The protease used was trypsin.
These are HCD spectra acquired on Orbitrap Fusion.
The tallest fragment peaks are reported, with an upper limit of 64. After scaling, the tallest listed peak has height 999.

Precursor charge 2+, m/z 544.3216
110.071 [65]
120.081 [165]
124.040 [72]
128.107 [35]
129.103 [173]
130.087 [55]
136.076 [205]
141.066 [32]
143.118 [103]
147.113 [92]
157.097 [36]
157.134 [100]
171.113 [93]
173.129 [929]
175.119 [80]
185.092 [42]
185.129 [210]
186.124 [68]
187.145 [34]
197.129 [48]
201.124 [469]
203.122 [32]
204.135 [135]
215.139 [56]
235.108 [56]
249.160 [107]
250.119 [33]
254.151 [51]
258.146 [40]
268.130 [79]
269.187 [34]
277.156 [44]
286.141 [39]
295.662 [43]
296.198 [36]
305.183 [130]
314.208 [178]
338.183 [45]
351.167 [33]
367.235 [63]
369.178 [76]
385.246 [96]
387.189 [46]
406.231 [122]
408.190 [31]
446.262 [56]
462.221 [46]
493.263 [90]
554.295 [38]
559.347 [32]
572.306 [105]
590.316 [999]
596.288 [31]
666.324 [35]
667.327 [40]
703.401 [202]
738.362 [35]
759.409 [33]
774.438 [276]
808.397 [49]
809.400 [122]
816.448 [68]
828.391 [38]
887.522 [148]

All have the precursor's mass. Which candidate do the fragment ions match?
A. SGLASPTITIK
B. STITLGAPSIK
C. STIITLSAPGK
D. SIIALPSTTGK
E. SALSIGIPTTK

Option D.

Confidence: very high
Peak annotations: 129.103 (y1-H2O); 130.087 (y1-NH3); 147.113 (y1); 157.097 (internal-PS-CO); 157.134 (internal-IA-CO); 173.129 (a2); 185.092 (internal-PS); 185.129 (internal-IA); 186.124 (y2-H2O); 201.124 (b2); 204.135 (y2); 268.130 (internal-PST-H2O); 286.141 (internal-PST); 295.662 (y6++); 296.198 (b3-H2O); 305.183 (y3); 314.208 (b3); 367.235 (b4-H2O); 385.246 (b4); 387.189 (internal-PSTT); 406.231 (y4); 493.263 (y5); 572.306 (y6-H2O); 590.316 (y6); 703.401 (y7); 774.438 (y8); 887.522 (y9)